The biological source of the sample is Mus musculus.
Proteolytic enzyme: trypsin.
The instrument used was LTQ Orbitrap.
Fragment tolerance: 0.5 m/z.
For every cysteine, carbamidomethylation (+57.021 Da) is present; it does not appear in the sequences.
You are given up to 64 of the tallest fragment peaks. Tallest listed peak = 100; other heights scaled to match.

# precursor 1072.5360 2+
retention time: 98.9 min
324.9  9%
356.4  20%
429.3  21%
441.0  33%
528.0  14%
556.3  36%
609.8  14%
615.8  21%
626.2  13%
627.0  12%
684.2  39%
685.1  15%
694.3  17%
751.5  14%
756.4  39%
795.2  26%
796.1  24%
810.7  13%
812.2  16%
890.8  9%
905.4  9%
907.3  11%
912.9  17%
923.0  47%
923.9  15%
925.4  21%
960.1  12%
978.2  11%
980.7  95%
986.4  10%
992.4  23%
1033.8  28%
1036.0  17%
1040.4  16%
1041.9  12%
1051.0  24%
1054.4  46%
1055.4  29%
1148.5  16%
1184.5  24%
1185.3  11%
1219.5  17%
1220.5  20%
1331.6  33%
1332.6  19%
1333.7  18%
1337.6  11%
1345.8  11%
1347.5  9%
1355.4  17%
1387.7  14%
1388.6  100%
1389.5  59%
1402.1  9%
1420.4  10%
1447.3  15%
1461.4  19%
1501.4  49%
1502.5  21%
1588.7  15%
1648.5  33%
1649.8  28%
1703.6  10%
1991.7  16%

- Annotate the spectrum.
  441.0 is y_4, 556.3 is y_5 +D, 684.2 is y_7 +GA, 812.2 is y_8 +Q, 925.4 is y_9 +L, 1184.5 is y_11 +CV, 1331.6 is y_12 +F, 1388.6 is y_13 +G, 751.5 is y_14++ +I, 923.0 is y_17++ +PVF, 980.7 is y_18++ +D, 756.4 is b_7, 1219.5 is b_11, 1588.7 is b_15, 1703.6 is b_16 +D, 1991.7 is b_19 +CGA, 907.3 is y_9-H2O, 795.2 is y_8-NH3 or b_8-H2O, 685.1 is y_7 isotope, 1185.3 is y_11 isotope, 1389.5 is y_13 isotope

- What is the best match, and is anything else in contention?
  LADPVFIGFCVLQGADCGAK[Label:13C(6)]
Probability correct: 0.99